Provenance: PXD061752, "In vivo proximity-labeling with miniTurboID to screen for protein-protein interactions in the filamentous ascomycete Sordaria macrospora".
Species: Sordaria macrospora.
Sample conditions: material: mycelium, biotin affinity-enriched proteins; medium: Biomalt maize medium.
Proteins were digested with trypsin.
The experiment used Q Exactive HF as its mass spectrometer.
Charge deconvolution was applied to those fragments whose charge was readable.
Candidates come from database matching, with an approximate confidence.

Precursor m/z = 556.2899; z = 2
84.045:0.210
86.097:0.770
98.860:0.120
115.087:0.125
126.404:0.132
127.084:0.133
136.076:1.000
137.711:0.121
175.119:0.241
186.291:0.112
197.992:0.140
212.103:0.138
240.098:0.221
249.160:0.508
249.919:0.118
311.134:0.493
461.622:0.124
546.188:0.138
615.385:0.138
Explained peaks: 175.119 (y1 +R); 615.385 (y5); 240.098 (b2 +[-17.0265]-QQ); 311.134 (b3 +A); 84.045 (a1); 212.103 (a2); 86.097 (L/I immonium)
Best match: [-17.0265]-QQAADEVIVR
Confidence: 0.90
Also possible: none close
Chemical formula: C47H78N14O17; Calculated mass: 1110.5669 Da; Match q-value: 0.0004; Protein: K Homology domain-containing protein (SMACR_06322, A0A8S9A2Y0); Position in protein: 833-842; Order not shown by the fragments: Q1-Q2, A4-D5, E6-V9